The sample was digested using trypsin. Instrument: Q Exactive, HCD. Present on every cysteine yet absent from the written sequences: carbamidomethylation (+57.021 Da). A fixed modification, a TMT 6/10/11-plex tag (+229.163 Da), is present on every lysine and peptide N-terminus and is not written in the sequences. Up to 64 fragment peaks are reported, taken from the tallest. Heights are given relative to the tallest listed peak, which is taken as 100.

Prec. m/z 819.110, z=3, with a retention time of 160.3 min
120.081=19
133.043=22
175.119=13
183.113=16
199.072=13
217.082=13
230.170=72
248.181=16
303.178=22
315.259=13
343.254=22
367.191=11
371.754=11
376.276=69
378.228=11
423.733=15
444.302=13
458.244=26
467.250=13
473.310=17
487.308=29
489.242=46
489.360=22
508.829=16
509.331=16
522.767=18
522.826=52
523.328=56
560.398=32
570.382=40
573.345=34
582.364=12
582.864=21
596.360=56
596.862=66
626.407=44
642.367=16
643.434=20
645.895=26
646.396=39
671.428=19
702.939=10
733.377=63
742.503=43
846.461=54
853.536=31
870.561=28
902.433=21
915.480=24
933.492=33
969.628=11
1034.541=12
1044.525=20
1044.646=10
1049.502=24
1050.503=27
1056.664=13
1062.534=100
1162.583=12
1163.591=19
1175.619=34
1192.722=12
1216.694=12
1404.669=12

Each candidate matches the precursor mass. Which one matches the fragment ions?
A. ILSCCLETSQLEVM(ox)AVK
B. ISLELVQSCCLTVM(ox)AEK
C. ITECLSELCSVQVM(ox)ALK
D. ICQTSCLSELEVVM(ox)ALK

Option: C; peptide: ITECLSELCSVQVM(ox)ALK. Matched b and y fragment ions: 2 for A, 2 for B, 11 for C and 4 for D.

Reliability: 90%
Ion assignments: 376.276 is y(1); 489.360 is y(2); 560.398 is y(3); 343.254 is b(1); 444.302 is b(2); 573.345 is b(3); 733.377 is b(4); 846.461 is b(5); 933.492 is b(6); 1062.534 is b(7); 1175.619 is b(8); 643.434 is y(4)-CH4SO; 742.503 is y(5)-CH4SO; 870.561 is y(6)-CH4SO; 969.628 is y(7)-CH4SO; 1056.664 is y(8)-CH4SO; 1216.694 is y(9)-CH4SO; 915.480 is b(6)-H2O; 1044.525 is b(7)-H2O; 1404.669 is b(10)-H2O; 315.259 is a(1); 1034.541 is a(7); 133.043 is imm. C(cam); 230.170 is tag ion